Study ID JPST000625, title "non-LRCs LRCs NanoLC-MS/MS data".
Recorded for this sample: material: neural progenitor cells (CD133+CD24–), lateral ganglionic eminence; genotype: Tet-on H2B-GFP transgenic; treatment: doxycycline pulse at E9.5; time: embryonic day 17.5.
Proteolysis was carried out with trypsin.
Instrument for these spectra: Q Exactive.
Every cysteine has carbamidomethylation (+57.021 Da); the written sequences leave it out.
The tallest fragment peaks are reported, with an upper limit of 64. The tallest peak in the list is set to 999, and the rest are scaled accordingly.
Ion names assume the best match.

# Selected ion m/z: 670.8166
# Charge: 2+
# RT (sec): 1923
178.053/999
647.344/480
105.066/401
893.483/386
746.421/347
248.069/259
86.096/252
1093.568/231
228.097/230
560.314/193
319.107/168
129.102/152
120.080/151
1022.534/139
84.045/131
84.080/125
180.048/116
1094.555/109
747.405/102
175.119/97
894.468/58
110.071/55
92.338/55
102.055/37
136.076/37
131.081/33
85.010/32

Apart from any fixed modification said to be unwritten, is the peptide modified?
No.

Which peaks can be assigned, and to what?
175.12 [y1], 560.31 [y5], 647.34 [y6], 746.42 [y7], 893.48 [y8], 1022.53 [y9], 1093.57 [y10], 248.07 [b2], 319.11 [b3], 84.05 [immonium E-H2O], 86.10 [immonium L/I], 102.06 [immonium E], 120.08 [immonium F]

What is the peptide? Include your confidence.
- SCAEFVSGSQLR (0.99)

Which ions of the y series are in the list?
y1, y5, y6, y7, y8, y9 and y10.

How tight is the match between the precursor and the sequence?
The deviation from the calculated m/z of 670.8168 is -0.3 ppm.

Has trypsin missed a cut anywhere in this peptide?
None present.

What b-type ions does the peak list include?
b2 and b3.